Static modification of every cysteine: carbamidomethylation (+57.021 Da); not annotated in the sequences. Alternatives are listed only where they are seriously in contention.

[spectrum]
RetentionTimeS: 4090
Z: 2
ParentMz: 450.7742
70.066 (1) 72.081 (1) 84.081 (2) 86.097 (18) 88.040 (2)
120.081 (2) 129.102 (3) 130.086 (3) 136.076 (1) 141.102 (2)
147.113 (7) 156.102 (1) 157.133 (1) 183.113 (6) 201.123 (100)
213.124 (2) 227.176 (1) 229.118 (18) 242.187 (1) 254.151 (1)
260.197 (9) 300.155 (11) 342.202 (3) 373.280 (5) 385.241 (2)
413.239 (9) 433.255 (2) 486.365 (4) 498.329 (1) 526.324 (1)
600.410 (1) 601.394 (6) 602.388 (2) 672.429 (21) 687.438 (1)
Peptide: DLADILLK
Confidence: secure, 99%
Chemical formula: C41H73N9O13; Monoisotopic mass: 899.5328 Da; Precursor mass error: +1.2 ppm; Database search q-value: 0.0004; Protein: Alpha-1,4 glucan phosphorylase (PSYICH_LOCUS817, A0A9P0CIF6); Residues: 761-768; Protein's organism: Psylliodes chrysocephalus; Neutral mass: 899.534 Da; Stretches of unproven order: D1-L2
Fragment matches: 84.081 -> imm. K-NH3, 86.097 -> imm. L/I, 88.040 -> a1, 129.102 -> y1-H2O, 130.086 -> y1-NH3, 147.113 -> y1, 201.123 -> a2, 227.176 -> IL internal, 229.118 -> b2, 242.187 -> y2-H2O, 260.197 -> y2, 300.155 -> b3, 342.202 -> DIL internal, 373.280 -> y3, 413.239 -> LADI internal, 486.365 -> y4, 601.394 -> y5, 672.429 -> y6

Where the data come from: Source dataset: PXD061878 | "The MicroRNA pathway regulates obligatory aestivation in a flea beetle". The sample comes from Psylliodes chrysocephalus. Experimental condition: material: whole body, adult females (pool of 4). Digestion protease: trypsin. Fragmentation by HCD; spectra measured on Q Exactive.